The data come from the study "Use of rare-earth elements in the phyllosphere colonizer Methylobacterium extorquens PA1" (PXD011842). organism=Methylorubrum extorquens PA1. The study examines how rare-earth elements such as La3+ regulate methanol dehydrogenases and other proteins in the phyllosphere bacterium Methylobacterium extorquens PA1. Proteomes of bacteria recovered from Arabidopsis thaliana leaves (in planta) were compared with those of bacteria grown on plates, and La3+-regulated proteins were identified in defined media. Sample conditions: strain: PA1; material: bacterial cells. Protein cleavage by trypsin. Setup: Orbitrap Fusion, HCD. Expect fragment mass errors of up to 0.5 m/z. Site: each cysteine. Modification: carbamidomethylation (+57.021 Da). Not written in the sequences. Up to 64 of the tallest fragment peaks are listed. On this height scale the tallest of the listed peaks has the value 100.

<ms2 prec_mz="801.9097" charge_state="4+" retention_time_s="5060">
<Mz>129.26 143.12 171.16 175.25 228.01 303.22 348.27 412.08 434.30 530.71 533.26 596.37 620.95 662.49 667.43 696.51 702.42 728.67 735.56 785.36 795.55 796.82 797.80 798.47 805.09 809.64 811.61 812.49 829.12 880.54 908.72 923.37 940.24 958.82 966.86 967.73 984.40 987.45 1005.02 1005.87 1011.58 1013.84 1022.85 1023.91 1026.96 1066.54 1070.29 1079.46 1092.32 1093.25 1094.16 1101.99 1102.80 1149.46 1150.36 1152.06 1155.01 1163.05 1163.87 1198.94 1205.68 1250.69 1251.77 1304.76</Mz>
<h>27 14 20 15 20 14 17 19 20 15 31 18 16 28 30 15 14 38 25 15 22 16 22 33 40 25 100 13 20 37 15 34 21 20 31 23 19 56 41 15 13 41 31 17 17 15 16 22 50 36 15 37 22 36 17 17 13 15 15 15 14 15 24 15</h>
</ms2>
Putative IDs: {"KYESGMVLNPITIHPDETLADAFEVMKR": "99%"}
PTMs: none
Chemical formula: C142H226N36O44S2
Mass error: +3.2 ppm
Protein match: Inosine-5'-monophosphate dehydrogenase (guaB, A0A1S1P243)
Protein's organism: Methylorubrum extorquens
Stretches of unproven order: K1-M6, P10-I11, I13-H14, P15-T18, A20-D21
Fragment assignments: 175.25 [y1 +R], 303.22 [y2 +K], 434.30 [y3 +M], 533.26 [y4 +V], 662.49 [y5 +E], 809.64 [y6 +F], 880.54 [y7 +A], 1066.54 [y9 +AD], 811.61 [y14^2], 987.45 [y17^2 +TIH], 1092.32 [y19^2 +PI], 728.67 [y19^3], 1149.46 [y20^2 +N], 1205.68 [y21^2 +L], 696.51 [b6], 795.55 [b7 +V], 908.72 [b8 +L], 1022.85 [b9 +N], 667.43 [b12^2 +PIT], 1013.84 [b18^2], 1070.29 [b19^2 +L], 1198.94 [b22^2 +ADA], 797.80 [prec-18^4], 1023.91 [b9+i]